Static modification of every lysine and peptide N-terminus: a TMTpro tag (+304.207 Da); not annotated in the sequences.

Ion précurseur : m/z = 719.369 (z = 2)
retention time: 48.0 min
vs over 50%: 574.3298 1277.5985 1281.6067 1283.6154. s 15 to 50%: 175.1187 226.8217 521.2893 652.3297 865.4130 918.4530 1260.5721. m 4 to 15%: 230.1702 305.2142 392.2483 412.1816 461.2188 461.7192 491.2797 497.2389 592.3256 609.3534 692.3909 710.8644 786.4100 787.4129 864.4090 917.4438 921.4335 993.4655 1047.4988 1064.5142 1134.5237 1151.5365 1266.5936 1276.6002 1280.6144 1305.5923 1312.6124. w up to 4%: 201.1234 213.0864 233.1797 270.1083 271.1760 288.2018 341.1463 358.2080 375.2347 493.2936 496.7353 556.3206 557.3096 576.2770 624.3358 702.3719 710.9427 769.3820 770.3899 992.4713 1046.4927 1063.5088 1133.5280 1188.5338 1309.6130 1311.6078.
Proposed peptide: SEMPDGAASLR, secure, 99%
PTMs: only the fixed ones
Molecular formula: C53[13C]7H101N15[15N]2O21S
Share of listed intensity explained: 32%
Cleavages seen: 9 of 10
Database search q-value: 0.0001
Observed mass: 1436.723 Da
Residues the ladder does not order: P4-D5
Assignments:
574.33 → y(6)
652.33 → b(3)
175.12 → y(1)
521.29 → b(2)
864.41 → b(5)
786.41 → y(8)
917.44 → y(9)
392.25 → b(1)
921.43 → b(6)
412.18 → int. PDGAA
305.21 → tag ion
493.29 → a(2)
270.11 → int. PDG
358.21 → y(3)-17
341.15 → int. PDGA
271.18 → y(2)-17
624.34 → a(3)
556.32 → y(6)-18
769.38 → y(8)-17
1046.49 → y(10)
375.23 → y(3)
992.47 → b(7)
1063.51 → b(8)
288.20 → y(2)
557.31 → y(6)-17

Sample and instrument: The protease here was trypsin. Spectra from Orbitrap Fusion Lumos.